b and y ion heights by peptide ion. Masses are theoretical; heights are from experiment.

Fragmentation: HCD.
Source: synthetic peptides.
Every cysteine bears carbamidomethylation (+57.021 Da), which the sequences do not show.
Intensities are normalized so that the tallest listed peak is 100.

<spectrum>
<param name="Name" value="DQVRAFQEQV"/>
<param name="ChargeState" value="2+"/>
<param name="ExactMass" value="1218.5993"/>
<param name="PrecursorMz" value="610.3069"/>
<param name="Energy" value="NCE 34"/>
<mz>118.086 244.093 246.145 343.161 359.188 375.187 423.217 487.738 499.262 570.299 717.368 845.426 877.453 974.469 976.521 1102.528</mz>
<intensity>36 100 30 11 11 4 26 20 36 27 74 95 9 81 9 15</intensity>
<annotation>"y1" "b2" "y2" "b3" "b6++" "y3" "b7++" "b8++" "b4" "b5" "b6" "b7" "y7" "b8" "y8" "b9"</annotation>
</spectrum>

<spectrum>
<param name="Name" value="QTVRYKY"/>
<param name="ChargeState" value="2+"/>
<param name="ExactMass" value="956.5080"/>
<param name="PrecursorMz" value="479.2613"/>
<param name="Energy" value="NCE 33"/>
<mz>182.081 230.114 310.176 388.724 415.232 473.239 485.283 629.341 648.346 728.409 776.441 829.457</mz>
<intensity>100 3 13 28 3 5 7 16 31 43 21 35</intensity>
<annotation>"y1" "b2" "y2" "b6++" "y6++" "y3" "b4" "y4" "b5" "y5" "b6" "y6"</annotation>
</spectrum>

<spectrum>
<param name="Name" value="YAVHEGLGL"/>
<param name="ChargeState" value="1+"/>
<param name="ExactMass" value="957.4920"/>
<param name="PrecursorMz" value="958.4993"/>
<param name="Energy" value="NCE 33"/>
<mz>132.102 189.123 235.108 302.207 334.176 471.235 488.271 600.278 625.330 657.299 724.399 770.383 795.436 827.405</mz>
<intensity>2 6 36 5 6 96 8 76 100 85 17 45 6 28</intensity>
<annotation>"y1" "y2" "b2" "y3" "b3" "b4" "y5" "b5" "y6" "b6" "y7" "b7" "y8" "b8"</annotation>
</spectrum>

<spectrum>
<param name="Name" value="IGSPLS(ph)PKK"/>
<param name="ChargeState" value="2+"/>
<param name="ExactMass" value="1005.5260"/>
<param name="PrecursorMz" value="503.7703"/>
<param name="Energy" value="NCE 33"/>
<mz>147.113 171.113 258.145 275.208 355.198 372.261 375.202 418.717 447.228 539.259 749.396 836.428 893.449</mz>
<intensity>34 84 45 3 2 33 43 16 3 10 68 26 100</intensity>
<annotation>"y1" "b2" "b3" "y2" "b4" "y3" "y6++" "y7++" "y8++" "y4" "y6" "y7" "y8"</annotation>
</spectrum>

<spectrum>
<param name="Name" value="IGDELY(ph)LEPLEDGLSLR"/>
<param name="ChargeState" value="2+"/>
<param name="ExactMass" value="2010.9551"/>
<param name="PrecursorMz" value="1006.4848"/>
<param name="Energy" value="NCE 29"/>
<mz>175.119 286.140 375.235 415.182 500.277 528.266 545.341 660.367 771.296 789.410 884.380 902.494 999.547 1013.423 1128.589 1241.674 1484.703 1597.787</mz>
<intensity>3 6 5 20 6 7 15 9 19 8 8 2 100 15 29 29 18 3</intensity>
<annotation>"y1" "b3" "y3" "b4" "y9++" "b5" "y5" "y6" "b6" "y7" "b7" "y8" "y9" "b8" "y10" "y11" "y12" "y13"</annotation>
</spectrum>

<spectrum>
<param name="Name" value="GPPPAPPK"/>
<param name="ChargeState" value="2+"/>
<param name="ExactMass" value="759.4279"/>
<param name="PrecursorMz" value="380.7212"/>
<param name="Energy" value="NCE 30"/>
<mz>147.113 155.081 244.166 252.134 303.684 341.218 352.211 412.255 509.308 606.361</mz>
<intensity>4 56 9 6 7 73 1 8 22 100</intensity>
<annotation>"y1" "b2" "y2" "b3" "y6++" "y3" "y7++" "y4" "y5" "y6"</annotation>
</spectrum>

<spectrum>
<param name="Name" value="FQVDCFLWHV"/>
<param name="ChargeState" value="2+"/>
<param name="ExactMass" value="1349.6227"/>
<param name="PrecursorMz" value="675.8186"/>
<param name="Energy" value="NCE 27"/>
<mz>255.145 276.134 375.203 441.224 488.721 490.230 554.309 602.284 701.377 861.408 976.435 1075.503 1203.562</mz>
<intensity>40 100 10 20 2 4 11 5 8 20 59 100 2</intensity>
<annotation>"y2" "b2" "b3" "y3" "y7++" "b4" "y4" "y9++" "y5" "y6" "y7" "y8" "y9"</annotation>
</spectrum>

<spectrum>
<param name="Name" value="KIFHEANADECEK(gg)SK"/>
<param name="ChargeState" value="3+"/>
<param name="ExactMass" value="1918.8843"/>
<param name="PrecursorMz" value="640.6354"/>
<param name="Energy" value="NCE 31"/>
<mz>147.113 234.145 242.186 328.182 363.700 383.182 389.255 420.722 456.240 476.283 513.754 526.314 540.735 578.275 597.756 605.325 633.275 655.356 658.290 697.796 722.812 726.393 765.356 839.860 843.881 887.397 894.399 896.402 911.473 1009.425 1026.500 1080.463 1155.543 1194.505 1265.543 1394.585</mz>
<intensity>13 43 4 11 26 26 10 51 51 50 98 21 13 50 8 55 5 14 9 4 10 20 100 43 13 11 67 27 18 71 27 20 14 16 4 4</intensity>
<annotation>"y1" "y2" "b2" "b5++" "b6++" "y5++" "b3" "b7++" "b8++" "y3" "b9++" "b4" "y8++" "b10++" "y9++" "y4" "y10++" "b5" "b11++" "y11++" "b12++" "b6" "y5" "y13++" "b13++" "b14++" "y6" "y14++" "b8" "y7" "b9" "y8" "b10" "y9" "y10" "y11"</annotation>
</spectrum>

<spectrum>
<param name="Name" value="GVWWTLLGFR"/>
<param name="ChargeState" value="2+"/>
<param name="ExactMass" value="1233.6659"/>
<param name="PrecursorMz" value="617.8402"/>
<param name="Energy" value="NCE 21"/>
<mz>157.097 175.119 322.187 343.176 379.209 446.756 492.293 529.256 539.795 589.329 605.377 630.303 706.425 743.388 856.472 892.504 913.493 1060.562 1078.583</mz>
<intensity>8 7 8 36 49 2 30 13 100 1 30 10 77 9 11 66 4 2 17</intensity>
<annotation>"b2" "y1" "y2" "b3" "y3" "y7++" "y4" "b4" "y8++" "y9++" "y5" "b5" "y6" "b6" "b7" "y7" "b8" "b9" "y8"</annotation>
</spectrum>